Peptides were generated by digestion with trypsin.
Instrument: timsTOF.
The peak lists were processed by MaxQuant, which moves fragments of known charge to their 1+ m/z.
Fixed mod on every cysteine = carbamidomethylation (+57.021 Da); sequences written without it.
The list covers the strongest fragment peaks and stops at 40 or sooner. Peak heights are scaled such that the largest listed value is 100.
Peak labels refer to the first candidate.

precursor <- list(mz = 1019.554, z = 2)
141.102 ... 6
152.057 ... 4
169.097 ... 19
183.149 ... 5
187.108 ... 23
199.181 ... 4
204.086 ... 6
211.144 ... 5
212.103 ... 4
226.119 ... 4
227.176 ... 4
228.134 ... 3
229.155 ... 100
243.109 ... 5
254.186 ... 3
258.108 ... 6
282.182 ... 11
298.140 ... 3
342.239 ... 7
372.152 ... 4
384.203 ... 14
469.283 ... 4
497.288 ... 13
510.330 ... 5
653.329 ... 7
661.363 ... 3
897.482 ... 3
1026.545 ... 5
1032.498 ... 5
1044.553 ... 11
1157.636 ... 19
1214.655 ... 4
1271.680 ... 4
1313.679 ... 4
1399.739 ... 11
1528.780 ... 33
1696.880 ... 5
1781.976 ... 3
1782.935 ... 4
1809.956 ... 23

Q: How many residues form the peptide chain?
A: 19 residues in total.

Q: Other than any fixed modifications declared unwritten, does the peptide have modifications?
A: No, there is none to report.

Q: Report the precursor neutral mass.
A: It comes to 2037.093 Da, via (m/z − 1.00728) × 2.

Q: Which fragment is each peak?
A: 229.155: y2+ +PL; 342.239: y3+ +L; 510.330: y5+ +PA; 384.203: b3+ +VFH; 497.288: b4+ +L; 897.482: b8+; 1044.553: b9+ +F; 1157.636: b10+ +I; 1214.655: b11+ +G; 1271.680: b12+ +G; 1399.739: b13+ +Q; 1528.780: b14+ +E; 1696.880: b16+ +PA; 1809.956: b17+ +L; 211.144: y2-H2O+; 1026.545: b9-H2O+; 141.102: int(PA-CO); 169.097: int(PA); 228.134: int(IGG); 243.109: int(GGQ); 258.108: int(QE); 282.182: int(PAL); 298.140: int(EPA); 372.152: int(GGQE)

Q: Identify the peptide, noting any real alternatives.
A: VFHLPTTTFIGGQEPALPL, 99%

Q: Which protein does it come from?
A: 2-oxoglutarate dehydrogenase complex component E1 (Ogdh, Q60597), residues 185 to 203.